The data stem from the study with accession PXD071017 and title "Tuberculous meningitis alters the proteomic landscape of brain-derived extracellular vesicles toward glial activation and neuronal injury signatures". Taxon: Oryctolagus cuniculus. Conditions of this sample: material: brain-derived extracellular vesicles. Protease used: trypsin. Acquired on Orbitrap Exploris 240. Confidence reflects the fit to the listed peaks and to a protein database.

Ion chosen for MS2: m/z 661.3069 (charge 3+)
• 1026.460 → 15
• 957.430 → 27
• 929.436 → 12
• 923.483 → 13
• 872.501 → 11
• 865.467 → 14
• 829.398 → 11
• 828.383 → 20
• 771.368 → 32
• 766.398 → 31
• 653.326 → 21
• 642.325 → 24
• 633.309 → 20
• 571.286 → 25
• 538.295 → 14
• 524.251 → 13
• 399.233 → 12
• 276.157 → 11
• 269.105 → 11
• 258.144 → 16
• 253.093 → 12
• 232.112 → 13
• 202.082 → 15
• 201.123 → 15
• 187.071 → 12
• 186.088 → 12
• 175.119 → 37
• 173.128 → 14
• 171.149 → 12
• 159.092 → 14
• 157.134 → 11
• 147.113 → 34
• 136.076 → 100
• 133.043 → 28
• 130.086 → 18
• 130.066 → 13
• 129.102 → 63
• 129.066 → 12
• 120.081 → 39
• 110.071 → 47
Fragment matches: Imm-Y (136.076); y1-H2O (129.102); y1 (147.113); b7 (771.368); y6 (766.398); Imm-C(cam) (133.043); b9 (957.430); b5 (571.286); b6 (642.325); y5 (653.326); b8 (828.383); y1-NH3 (130.086); y2-H2O (258.144); y4 (538.295); y7 (865.467); y2-NH3²⁺ (130.066); GE internal (187.071); a9 (929.436); y2 (276.157)
Likeliest peptide: LRGEDAEGEC[+57.0215]VIDYVEK
Est. probability: 0.99
Mods: carbamidomethylation on C10
Precursor error: -5.5 ppm
Intensity explained: 59%
Bond coverage: 11 of 16
Source protein: 10-formyltetrahydrofolate dehydrogenase (ALDH1L1, G1T8P1)